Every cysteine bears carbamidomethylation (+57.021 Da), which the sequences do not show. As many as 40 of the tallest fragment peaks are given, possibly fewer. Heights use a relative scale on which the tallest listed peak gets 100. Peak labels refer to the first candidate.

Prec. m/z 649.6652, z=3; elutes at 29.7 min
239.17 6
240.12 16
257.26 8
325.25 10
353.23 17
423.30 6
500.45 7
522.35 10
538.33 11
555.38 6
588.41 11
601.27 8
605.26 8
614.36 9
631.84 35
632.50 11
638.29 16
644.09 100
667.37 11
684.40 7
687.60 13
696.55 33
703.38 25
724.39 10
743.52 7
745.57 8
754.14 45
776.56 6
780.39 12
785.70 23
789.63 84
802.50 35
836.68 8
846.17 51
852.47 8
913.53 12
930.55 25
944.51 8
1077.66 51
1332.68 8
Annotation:
  588.41 y5
  703.38 y6
  802.50 y7
  930.55 y8
  1077.66 y9
  631.84 y11^2
  696.55 y12^2
  754.14 y13^2
  789.63 y14^2
  846.17 y15^2
  257.26 b2
  913.53 y8-NH3
  687.60 y12-H2O^2
  780.39 y14-H2O^2
  239.17 b2-H2O
  240.12 b2-NH3
  353.23 b3-NH3
  423.30 b4-H2O
  538.33 b5-H2O
  667.37 b6-H2O
  724.39 b7-H2O
  852.47 b8-H2O
  500.45 b9-H2O^2
  644.09 precursor-H2O^3
Peptide call: QQIADEGKFQVDNDLVK
Probability correct: 99%
Modified residues: none; Calculated mass: 1945.9745 Da; Order not shown by the fragments: G7-K8, N13-K17

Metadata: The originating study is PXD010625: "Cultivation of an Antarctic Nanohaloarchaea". The study cultivates the Antarctic nanohaloarchaeon Candidatus Nanohaloarchaeum antarcticus and shows it depends on the haloarchaeal host Halorubrum lacusprofundi. Proteomics of an enrichment co-culture rich in the nanohaloarchaeon assessed its metabolic pathways and the very large SPEARE protein. Protein from one culture was separated by gel electrophoresis into molecular-weight slices, and each slice was analysed. Cell pellet bead-beaten in RIPA buffer; proteins separated on 3-8% Tris-acetate gel, silver-stained, sliced by size range, reduced, alkylated, trypsin-digested in gel; nanoLC-MS/MS on Orbitrap Fusion Lumos. Sample details: run type: fraction series; organism: Candidatus Nanohaloarchaeum antarcticus with Halorubrum lacusprofundi (enrichment co-culture); material: cells (whole cell protein extract); extract: SDS-PAGE gel slice, in-gel trypsin digest; fraction: gel slice 175-315 kDa. Proteolysis was carried out with trypsin. Measurements were performed with Orbitrap Fusion Lumos as the instrument. The fragment scans are low resolution (about ±0.5 m/z).